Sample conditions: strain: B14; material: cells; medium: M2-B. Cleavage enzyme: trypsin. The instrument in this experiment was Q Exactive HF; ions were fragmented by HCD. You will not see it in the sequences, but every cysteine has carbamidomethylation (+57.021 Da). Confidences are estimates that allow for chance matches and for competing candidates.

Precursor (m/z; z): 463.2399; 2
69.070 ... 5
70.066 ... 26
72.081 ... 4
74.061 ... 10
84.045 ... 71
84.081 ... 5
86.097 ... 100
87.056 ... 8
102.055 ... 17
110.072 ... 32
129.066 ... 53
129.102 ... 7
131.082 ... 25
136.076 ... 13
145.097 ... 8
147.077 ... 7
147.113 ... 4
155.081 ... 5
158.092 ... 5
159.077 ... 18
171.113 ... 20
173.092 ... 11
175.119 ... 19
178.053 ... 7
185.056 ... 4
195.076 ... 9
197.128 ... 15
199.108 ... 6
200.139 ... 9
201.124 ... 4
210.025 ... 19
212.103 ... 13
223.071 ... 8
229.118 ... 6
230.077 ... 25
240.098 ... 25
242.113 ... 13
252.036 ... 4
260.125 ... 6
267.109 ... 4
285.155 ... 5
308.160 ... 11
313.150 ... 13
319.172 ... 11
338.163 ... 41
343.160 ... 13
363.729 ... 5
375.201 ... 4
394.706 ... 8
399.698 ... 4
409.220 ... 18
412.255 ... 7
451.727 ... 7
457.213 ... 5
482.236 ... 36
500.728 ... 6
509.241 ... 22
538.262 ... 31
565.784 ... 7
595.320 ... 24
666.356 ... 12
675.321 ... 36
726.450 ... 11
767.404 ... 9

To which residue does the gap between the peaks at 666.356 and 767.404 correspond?
Subtraction gives 101.048, which matches the residue mass of threonine (T) (101.048).

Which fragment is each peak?
74.061 imm(T), 86.097 imm(L/I), 131.082 a2, 136.076 imm(Y), 158.092 y1-NH3, 159.077 b2, 175.119 y1, 242.113 b3-H2O, 260.125 b3, 313.150 b4-H2O, 319.172 y3, 375.201 y7-H2O(2+), 482.236 y4, 595.320 y5, 666.356 y6, 767.404 y7

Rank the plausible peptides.
SATAIYGSR (99%)

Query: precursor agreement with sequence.
Calculated m/z 463.2405 implies an error of -1.3 ppm.